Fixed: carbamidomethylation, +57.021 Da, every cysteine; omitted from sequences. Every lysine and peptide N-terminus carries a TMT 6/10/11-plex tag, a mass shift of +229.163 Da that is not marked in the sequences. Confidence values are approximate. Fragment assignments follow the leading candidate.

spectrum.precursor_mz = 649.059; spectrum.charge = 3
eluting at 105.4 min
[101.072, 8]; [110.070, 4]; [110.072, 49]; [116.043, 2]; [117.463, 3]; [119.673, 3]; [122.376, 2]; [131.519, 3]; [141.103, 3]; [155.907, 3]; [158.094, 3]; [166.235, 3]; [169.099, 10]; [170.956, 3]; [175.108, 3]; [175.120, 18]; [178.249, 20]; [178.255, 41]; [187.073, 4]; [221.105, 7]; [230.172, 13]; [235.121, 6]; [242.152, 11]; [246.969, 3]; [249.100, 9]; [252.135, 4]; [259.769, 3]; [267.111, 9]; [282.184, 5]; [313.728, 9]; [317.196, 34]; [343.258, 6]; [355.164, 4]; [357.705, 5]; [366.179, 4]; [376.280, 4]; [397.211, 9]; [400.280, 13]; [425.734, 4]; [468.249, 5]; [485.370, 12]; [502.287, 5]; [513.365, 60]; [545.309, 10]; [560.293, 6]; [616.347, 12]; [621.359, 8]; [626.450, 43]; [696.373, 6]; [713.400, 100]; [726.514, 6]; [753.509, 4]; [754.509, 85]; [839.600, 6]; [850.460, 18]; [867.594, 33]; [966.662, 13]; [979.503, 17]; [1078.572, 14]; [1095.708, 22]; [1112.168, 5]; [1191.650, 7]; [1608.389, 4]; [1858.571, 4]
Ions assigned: y1 +R (175.120), y3 +AA (317.196), y5 +LD (545.309), y6 +A (616.347), y7 +P (713.400), y8 +H (850.460), y8^2 (425.734), y9 +E (979.503), y10 +V (1078.572), y11 +I (1191.650), b1 +I (343.258), b2 +G (400.280), b3 +I (513.365), b4 +I (626.450), b5 +Q (754.509), b6 +I (867.594), b7 +V (966.662), b8 +E (1095.708), y1-NH3 (158.094), y7-NH3 (696.373), a3 (485.370), a5 (726.514), a6 (839.600), int. PA-CO (141.103), int. PA (169.099), int. DA (187.073), int. HP (235.121), int. IQ (242.152), int. EH-H2O (249.100), int. EH (267.111), int. PAL (282.184), int. VEH (366.179), int. PALD (397.211), int. PALDA (468.249), imm. Q (101.072), imm. H (110.072), intact tag (230.172)
Candidates, best first:
* IGIIQIVEHPALDAAR 99%
Modified residues: only the fixed ones; Calculated monoisotopic mass: 1944.1359 Da; Matched intensity: 81%; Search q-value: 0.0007

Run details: Sample: Desulfitobacterium hafniense DCB-2. Conditions of this sample: strain: DCB-2; material: cells; extract: OFF-Gel peptide fraction; fraction: 03. Protease: trypsin. Instrument used: Orbitrap Fusion Lumos. Fragmentation used: HCD.